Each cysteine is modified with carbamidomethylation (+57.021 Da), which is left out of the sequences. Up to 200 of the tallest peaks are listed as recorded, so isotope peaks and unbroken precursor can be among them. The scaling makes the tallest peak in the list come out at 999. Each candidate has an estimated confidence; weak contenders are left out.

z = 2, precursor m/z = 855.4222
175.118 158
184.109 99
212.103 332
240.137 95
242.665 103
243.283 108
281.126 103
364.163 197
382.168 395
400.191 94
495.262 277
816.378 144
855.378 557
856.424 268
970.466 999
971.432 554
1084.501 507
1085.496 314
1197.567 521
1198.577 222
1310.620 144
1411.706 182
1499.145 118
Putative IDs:
1. NPSTILNPGHCGSLSR | 0.90
Calculated monoisotopic mass: 1708.8315 Da
Error: -1.0 ppm
Protein: Regenerating islet-derived protein 3-gamma (REG3G, Q6UW15)
Residues: 136-151
Protein's organism: Homo sapiens
Precursor neutral mass: 1708.830 Da
Ions assigned:
| m/z | ion |
|---|---|
| 175.118 | y1 |
| 816.378 | y7 |
| 970.466 | y9 |
| 1084.501 | y10 |
| 1197.567 | y11 |
| 1411.706 | y13 |
| 212.103 | b2 |
| 281.126 | b3-H2O |
| 382.168 | b4-H2O |
| 495.262 | b5-H2O |
| 184.109 | a2 |
| 1085.496 | y10 13C |
| 1198.577 | y11 13C |

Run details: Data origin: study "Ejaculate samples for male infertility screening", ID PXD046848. The analysed material came from Homo sapiens. Sample details: material: whole ejaculate; clinical group: healthy normozoospermic fertile. Proteins were subjected to digestion with trypsin. Recorded on Q Exactive HF.